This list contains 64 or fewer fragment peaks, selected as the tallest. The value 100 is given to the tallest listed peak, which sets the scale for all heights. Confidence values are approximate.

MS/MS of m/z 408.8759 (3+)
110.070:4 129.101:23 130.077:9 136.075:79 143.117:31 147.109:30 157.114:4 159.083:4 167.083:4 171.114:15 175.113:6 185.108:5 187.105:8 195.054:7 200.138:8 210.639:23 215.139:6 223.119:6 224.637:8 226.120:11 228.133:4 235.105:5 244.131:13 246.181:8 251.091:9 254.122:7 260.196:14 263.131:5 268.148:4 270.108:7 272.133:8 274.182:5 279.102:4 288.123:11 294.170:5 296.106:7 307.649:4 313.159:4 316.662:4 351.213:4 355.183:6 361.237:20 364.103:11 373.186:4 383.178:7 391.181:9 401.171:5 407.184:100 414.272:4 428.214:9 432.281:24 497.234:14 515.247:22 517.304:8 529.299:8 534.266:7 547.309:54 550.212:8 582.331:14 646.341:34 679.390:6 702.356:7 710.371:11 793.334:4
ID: DKPSSYDATLK
Confidence: 0.99
Elemental formula: C53H85N13O20 | Calculated monoisotopic mass: 1223.6034 Da | Error: +2.0 ppm | Protein match: Sushi domain-containing protein (HPBE_LOCUS13571, A0A183FY74) | Residues: 20-30 | Measured neutral mass: 1223.606 Da | Termini: one end was not made by the enzyme | Residues whose order the peaks leave open: D1-K2, P3-S4, A8-T9, L10-K11
Annotation:
ion	m/z
y2	260.196
y4	432.281
y5	547.309
y6	710.371
b2	244.131
b4	428.214
b5	515.247
b7	793.334
y1-H2O	129.101
y4-H2O	414.272
y5-H2O	529.299
b2-H2O	226.120
b5-H2O	497.234
internal PSSYD	550.212
Y immonium	136.075

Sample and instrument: Material from Heligmosomoides polygyrus bakeri was analysed. Sample details: material: excretory-secretory products; time: L4 stage (6 days post infection). Proteins were proteolysed with trypsin. These spectra were measured on LTQ Orbitrap Elite.